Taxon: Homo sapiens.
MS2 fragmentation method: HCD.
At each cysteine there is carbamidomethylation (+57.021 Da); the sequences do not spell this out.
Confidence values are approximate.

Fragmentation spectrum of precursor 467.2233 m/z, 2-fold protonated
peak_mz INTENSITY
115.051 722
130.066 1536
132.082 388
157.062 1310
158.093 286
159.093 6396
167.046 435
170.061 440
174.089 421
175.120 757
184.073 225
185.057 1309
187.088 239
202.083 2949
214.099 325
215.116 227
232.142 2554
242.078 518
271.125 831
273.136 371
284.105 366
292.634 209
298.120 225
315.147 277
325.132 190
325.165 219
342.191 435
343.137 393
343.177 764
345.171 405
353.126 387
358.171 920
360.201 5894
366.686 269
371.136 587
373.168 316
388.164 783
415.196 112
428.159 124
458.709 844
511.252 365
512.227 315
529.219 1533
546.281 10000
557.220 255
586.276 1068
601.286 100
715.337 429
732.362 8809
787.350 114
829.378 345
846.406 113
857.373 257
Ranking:
* SNWWQGR (0.99)
Modifications: none; Calculated monoisotopic mass: 932.4253 Da; Precursor mass error: +7.2 ppm; Bonds covered: 6 of 6
Fragment ions:
158.093,y1-17
159.093,immonium W
174.089,a2
175.120,y1
184.073,b2-18
185.057,b2-17
202.083,b2
215.116,y2-17
232.142,y2
315.147,int(WQ)
342.191,y3-18
343.177,y3-17
345.171,int(WW-28)
358.171,y5-17^2
360.201,y3
366.686,y5^2
371.136,b3-17
373.168,int(WW)
388.164,b3
415.196,y6-17^2
458.709,parent-17^2
546.281,y4
557.220,b4-17
715.337,y5-17
732.362,y5
829.378,y6-17
846.406,y6